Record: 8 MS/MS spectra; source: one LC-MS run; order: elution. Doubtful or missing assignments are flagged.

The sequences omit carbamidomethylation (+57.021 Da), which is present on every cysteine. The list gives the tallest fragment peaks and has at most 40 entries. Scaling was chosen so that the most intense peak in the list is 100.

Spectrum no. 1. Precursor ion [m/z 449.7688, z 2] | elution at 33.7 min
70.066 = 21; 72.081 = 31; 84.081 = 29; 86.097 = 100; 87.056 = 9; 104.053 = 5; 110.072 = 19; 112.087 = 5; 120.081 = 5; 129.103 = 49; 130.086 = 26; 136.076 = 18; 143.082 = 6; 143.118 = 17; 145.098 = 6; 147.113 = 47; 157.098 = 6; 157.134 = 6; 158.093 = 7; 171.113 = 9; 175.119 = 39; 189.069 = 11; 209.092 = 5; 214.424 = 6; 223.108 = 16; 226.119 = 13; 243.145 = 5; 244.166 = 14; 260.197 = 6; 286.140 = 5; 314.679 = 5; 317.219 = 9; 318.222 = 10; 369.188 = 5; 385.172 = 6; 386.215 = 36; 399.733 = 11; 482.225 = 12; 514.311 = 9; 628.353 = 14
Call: VGLNKPNR via the M+1 peak - 0.99
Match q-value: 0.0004 | Measured neutral mass: 897.523 Da (M+1 peak) | Residues the ladder does not order: P6-N7
Matched peaks: {"175.119": "y1", "386.215": "y3", "514.311": "y4", "628.353": "y5", "314.679": "y5(2+)", "399.733": "y7(2+)", "157.098": "b2", "158.093": "y1-NH3", "369.188": "y3-NH3", "129.103": "a2", "143.118": "internal-GL-CO", "171.113": "internal-GL", "243.145": "internal-NK", "70.066": "immonium P", "72.081": "immonium V", "84.081": "immonium K-NH3", "86.097": "immonium L/I", "87.056": "immonium N", "112.087": "immonium R-NH3"}

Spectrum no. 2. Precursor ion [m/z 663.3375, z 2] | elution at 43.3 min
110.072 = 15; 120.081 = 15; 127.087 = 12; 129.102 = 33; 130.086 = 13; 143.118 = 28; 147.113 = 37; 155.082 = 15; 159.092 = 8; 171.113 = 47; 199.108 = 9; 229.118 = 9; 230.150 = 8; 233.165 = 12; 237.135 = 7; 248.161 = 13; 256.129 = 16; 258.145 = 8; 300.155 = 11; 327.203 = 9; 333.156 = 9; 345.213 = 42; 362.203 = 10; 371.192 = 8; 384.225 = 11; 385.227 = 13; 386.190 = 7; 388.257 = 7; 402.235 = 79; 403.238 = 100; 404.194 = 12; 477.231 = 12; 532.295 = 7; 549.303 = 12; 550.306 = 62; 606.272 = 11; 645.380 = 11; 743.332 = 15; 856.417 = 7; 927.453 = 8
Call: VAVEALHEN[+0.9840]SQK - 0.90; or VAVEALHENSQ[+0.9840]K - 0.10
These differ only in where the modification sits.
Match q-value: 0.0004 | Measured neutral mass: 1324.660 Da | Residues the ladder does not order: V1-A2, V3-E4, S10-Q11
Matched peaks (top candidate): {"147.113": "y1", "362.203": "y3", "477.231": "y4", "606.272": "y5", "743.332": "y6", "856.417": "y7", "927.453": "y8", "171.113": "b2", "129.102": "y1-H2O", "130.086": "y1-NH3", "258.145": "y2-NH3", "143.118": "a2", "300.155": "internal-AVE", "371.192": "internal-AVEA", "110.072": "immonium H"}

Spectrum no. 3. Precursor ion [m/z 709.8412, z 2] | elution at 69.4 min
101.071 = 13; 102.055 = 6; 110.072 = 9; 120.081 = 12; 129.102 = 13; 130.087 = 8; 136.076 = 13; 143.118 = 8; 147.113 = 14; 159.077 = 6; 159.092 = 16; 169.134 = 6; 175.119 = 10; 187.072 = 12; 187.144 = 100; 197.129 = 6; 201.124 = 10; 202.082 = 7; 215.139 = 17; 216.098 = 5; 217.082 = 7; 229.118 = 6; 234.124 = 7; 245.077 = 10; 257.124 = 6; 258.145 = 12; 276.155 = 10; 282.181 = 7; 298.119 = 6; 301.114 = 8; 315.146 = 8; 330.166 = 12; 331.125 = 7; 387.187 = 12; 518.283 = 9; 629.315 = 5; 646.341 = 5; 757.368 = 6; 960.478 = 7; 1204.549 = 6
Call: TLDEWQQIEEK - 0.99
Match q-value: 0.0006 | Measured neutral mass: 1417.668 Da | Cleavage: one end was not made by the enzyme | Residues the ladder does not order: T1-L2, W5-Q6, I8-E9
Matched peaks: {"147.113": "y1", "276.155": "y2", "518.283": "y4", "646.341": "y5", "960.478": "y7", "1204.549": "y9", "215.139": "b2", "330.166": "b3", "129.102": "y1-H2O", "130.087": "y1-NH3", "258.145": "y2-H2O", "387.187": "y3-H2O", "629.315": "y5-NH3", "757.368": "y6-NH3", "197.129": "b2-H2O", "187.144": "a2", "201.124": "internal-LD-CO", "217.082": "internal-DE-CO", "229.118": "internal-LD", "245.077": "internal-DE", "257.124": "internal-QQ", "315.146": "internal-WQ", "101.071": "immonium Q", "102.055": "immonium E", "159.092": "immonium W"}

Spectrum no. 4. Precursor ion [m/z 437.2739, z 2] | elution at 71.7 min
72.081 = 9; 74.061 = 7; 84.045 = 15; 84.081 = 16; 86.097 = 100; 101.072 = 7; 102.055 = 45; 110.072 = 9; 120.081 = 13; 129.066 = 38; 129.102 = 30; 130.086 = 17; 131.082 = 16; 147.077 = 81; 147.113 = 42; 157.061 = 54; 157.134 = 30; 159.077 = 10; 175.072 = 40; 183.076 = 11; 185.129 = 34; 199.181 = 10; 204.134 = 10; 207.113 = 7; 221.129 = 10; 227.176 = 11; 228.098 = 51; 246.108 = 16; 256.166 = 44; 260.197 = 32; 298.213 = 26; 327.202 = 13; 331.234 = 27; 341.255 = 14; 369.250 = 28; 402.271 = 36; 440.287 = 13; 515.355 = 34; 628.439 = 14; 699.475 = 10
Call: SSALLAALK - 0.99
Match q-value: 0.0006 | Measured neutral mass: 872.533 Da | Cleavage: one end was not made by the enzyme | Residues the ladder does not order: none
Matched peaks: {"147.113": "y1", "260.197": "y2", "331.234": "y3", "402.271": "y4", "515.355": "y5", "628.439": "y6", "699.475": "y7", "175.072": "b2", "246.108": "b3", "129.102": "y1-H2O", "130.086": "y1-NH3", "157.061": "b2-H2O", "228.098": "b3-H2O", "147.077": "a2", "131.082": "internal-SA-CO", "157.134": "internal-AL-CO", "159.077": "internal-SA", "185.129": "internal-AL", "199.181": "internal-LL-CO", "227.176": "internal-LL", "256.166": "internal-LAA", "298.213": "internal-ALL", "369.250": "internal-ALLA", "84.081": "immonium K-NH3", "86.097": "immonium L/I"}

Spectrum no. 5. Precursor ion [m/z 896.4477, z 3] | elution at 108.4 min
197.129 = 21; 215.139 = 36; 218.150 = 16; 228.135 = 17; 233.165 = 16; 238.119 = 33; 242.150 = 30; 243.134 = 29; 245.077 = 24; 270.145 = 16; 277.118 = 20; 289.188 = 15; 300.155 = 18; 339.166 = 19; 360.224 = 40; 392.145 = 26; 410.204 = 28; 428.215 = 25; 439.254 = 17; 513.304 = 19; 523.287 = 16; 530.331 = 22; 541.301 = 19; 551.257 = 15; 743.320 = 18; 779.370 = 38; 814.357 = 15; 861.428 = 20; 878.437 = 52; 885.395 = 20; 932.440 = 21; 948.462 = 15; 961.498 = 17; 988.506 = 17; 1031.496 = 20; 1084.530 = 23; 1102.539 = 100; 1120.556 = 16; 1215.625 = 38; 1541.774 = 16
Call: AGIEGLDEFLTGPTAIAT[-18.0106]SSEDAVAAAK - 0.90
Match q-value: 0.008 | Protein: Large ribosomal subunit protein uL10 (rplJ, P66048) | Species: Staphylococcus aureus | Measured neutral mass: 2686.321 Da | Residues the ladder does not order: A1-I3, E4-G5, D7-F9, L10-T11, G12-A15, S20-D22, A23-V24, A27-K28
Matched peaks: {"218.150": "y2", "289.188": "y3", "360.224": "y4", "530.331": "y6", "861.428": "y9", "948.462": "y10", "1031.496": "y11", "1102.539": "y12", "1215.625": "y13", "1541.774": "y17", "242.150": "b3", "428.215": "b5", "541.301": "b6", "932.440": "b9", "513.304": "y6-NH3", "1084.530": "y12-H2O", "410.204": "b5-H2O", "523.287": "b6-H2O", "197.129": "internal-LT-H2O", "215.139": "internal-LT", "243.134": "internal-IE", "245.077": "internal-DE", "270.145": "internal-PTA", "277.118": "internal-EF", "300.155": "internal-GIE", "392.145": "internal-DEF"}

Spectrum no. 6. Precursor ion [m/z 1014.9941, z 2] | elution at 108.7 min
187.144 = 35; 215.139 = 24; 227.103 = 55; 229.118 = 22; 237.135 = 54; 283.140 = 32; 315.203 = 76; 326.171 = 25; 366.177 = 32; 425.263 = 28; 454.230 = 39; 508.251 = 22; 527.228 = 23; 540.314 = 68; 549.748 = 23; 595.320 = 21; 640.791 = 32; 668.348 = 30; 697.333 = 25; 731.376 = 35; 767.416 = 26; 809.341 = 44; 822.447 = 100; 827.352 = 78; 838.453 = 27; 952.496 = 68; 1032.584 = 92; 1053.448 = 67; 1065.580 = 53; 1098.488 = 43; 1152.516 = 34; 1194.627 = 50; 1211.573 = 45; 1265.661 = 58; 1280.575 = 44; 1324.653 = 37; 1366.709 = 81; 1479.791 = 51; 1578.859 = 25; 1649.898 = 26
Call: TILDYVWDQYPLMNEK via the M+1 peak - 0.55; or VSFDVDNSEGKVEVFTTR - 0.15
Different peptides fit this precursor.
Measured neutral mass: 2027.974 Da (M+1 peak)
Matched peaks (top candidate): {"731.376": "y6", "215.139": "b2", "1280.575": "b10-NH3", "187.144": "a2"}

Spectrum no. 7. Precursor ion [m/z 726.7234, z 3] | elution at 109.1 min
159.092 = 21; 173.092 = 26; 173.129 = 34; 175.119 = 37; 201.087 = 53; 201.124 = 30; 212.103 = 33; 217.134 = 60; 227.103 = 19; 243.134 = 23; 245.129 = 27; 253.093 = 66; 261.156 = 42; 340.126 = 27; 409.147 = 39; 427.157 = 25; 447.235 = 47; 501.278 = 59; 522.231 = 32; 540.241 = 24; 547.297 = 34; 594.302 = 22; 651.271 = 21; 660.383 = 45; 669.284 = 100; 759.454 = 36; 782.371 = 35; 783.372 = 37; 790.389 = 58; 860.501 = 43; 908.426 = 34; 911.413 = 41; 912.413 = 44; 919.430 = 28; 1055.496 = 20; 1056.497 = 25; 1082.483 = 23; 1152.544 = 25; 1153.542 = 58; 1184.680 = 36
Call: SLDNLGPAPEPNLTVLWSVR - 0.90
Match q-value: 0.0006 | Protein: Formate acetyltransferase (pflB, Q99WZ7) | Species: Staphylococcus aureus | Measured neutral mass: 2177.148 Da | Cleavage: one end was not made by the enzyme | Residues the ladder does not order: S1-L2, D3-E10, P11-L13, W17-V19
Matched peaks: {"175.119": "y1", "547.297": "y4", "660.383": "y5", "759.454": "y6", "860.501": "y7", "1184.680": "y10", "201.124": "b2", "173.129": "a2", "159.092": "immonium W"}

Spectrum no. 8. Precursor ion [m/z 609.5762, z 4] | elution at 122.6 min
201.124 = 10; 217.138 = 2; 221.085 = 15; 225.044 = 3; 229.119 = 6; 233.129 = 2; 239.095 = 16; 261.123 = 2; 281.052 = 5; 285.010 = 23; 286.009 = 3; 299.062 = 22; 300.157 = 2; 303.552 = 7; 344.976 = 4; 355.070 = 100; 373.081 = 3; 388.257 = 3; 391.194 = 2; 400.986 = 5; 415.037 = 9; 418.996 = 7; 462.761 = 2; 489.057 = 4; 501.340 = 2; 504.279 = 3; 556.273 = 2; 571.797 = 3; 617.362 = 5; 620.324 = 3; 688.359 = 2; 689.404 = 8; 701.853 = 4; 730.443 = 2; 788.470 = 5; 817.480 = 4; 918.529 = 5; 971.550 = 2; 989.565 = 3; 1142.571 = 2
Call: KPMILFGHMSPYMIVGMIGAIK via the M+1 peak - 0.90
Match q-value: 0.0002 | Measured neutral mass: 2434.276 Da (M+1 peak) | Residues the ladder does not order: K1-H8, M9-S10, M13-I14, G16-M17, G19-K22
Matched peaks: {"388.257": "y4", "501.340": "y5", "689.404": "y7", "788.470": "y8", "462.761": "b8(2+)", "571.797": "b10(2+)", "620.324": "b11(2+)", "701.853": "b12(2+)"}

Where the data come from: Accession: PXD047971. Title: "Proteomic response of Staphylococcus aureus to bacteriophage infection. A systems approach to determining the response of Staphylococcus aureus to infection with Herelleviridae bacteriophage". The sample was obtained from Staphylococcus aureus. Digestion enzyme: trypsin. Data were collected on Q Exactive HF.